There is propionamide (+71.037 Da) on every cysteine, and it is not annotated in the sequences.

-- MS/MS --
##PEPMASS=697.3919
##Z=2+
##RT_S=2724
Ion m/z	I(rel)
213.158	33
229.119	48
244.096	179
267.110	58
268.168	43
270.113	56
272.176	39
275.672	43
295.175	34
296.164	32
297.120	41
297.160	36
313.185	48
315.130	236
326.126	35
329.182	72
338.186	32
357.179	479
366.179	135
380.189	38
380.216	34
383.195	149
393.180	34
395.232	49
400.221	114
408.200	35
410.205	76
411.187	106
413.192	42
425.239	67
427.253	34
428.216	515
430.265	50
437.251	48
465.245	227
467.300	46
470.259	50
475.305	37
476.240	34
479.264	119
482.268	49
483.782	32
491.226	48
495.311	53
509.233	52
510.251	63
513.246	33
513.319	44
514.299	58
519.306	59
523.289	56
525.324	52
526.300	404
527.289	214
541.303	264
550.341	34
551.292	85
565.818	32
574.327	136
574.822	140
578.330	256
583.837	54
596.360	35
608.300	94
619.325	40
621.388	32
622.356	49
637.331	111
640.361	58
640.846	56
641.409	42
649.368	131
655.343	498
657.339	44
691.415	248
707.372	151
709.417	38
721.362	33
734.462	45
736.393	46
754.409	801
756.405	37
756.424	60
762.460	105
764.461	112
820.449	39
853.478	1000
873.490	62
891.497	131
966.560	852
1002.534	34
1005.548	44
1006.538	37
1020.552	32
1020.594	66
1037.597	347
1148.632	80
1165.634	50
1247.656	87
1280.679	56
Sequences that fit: {"LDQALVVEHIEK": "confident"}
Monoisotopic mass: 1392.7613 Da | Error: +5.7 ppm | Matched intensity: 66% | Source protein: RAS guanyl-releasing protein 2 (RASGRP2, Q7LDG7) | Location: 418-429 | Measured neutral mass: 1392.769 Da | Residues the ladder does not order: I10-E11
Assignments: internal-LV 213.158, b2 229.119, internal-EH 267.110, internal-QAL 313.185, internal-DQA 315.130, a3 329.182, b3 357.179, internal-VEH 366.179, a4 400.221, b4-18 410.205, b4-17 411.187, b4 428.216, internal-VVEH 465.245, internal-VEHI 479.264, y8^2+ 483.782, internal-EHIE 509.233, y9^2+ 519.306, b5-18 523.289, y4 526.300, b5 541.303, b10-17^2+ 551.292, y10-18^2+ 574.327, y10-17^2+ 574.822, b6-18 622.356, y5-18 637.331, b6 640.361, y11^2+ 640.846, y5 655.343, y6-18 736.393, y6 754.409, y7 853.478, y8 966.560, b9 1005.548, y9-17 1020.552, y9 1037.597, y10-17 1148.632, b11 1247.656, y11 1280.679

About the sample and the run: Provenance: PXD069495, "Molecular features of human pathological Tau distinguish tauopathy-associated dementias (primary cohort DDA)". The biological source of the sample is Homo sapiens. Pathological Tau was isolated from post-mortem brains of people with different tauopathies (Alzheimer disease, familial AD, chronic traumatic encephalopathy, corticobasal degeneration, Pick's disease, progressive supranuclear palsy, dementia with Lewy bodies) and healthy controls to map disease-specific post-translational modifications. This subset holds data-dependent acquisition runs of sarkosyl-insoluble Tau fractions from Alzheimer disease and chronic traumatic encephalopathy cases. Sample details: material: cerebral cortex; clinical group: Alzheimer disease; extract: sarkosyl-insoluble fraction. The proteins underwent trypsin digestion. Data acquired on timsTOF Pro.